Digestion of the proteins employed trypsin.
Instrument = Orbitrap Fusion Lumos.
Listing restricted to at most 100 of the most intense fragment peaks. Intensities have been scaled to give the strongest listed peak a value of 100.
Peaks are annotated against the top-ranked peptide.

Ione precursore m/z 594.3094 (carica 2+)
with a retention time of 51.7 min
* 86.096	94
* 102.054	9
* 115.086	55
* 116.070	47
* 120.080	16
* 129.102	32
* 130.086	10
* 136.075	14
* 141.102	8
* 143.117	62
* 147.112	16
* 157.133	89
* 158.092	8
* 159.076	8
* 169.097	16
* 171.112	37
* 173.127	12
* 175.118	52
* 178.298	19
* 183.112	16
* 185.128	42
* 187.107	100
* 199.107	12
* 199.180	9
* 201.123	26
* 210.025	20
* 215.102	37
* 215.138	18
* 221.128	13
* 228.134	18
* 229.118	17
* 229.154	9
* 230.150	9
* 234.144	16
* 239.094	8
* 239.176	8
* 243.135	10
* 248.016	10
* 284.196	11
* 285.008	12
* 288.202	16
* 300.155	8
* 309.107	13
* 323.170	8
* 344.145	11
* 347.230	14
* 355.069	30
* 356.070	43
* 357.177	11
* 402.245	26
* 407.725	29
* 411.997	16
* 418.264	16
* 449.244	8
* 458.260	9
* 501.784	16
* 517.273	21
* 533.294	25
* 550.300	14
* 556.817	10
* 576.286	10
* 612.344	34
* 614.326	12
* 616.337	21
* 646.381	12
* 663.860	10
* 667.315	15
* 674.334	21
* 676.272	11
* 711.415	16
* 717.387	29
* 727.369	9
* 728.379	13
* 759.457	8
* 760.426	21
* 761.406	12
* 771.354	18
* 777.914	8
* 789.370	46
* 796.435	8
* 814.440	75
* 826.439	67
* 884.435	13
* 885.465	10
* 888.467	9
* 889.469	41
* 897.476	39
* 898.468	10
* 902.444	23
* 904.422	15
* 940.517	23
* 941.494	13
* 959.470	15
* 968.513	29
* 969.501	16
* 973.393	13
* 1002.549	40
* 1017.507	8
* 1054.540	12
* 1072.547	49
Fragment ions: 116.070 is y1 +P; 229.154 is y2 +L; 904.422 is y8; 1017.507 is y9 +L; 171.112 is b2 +GL; 284.196 is b3 +L; 959.470 is b9; 1072.547 is b10 +L; 1054.540 is b10-H2O; 143.117 is a2; 86.096 is imm L/I; 102.054 is imm E
Sequence: GLLESEDSKLP, 25% or other, 75%
Neutral mass: 1186.604 Da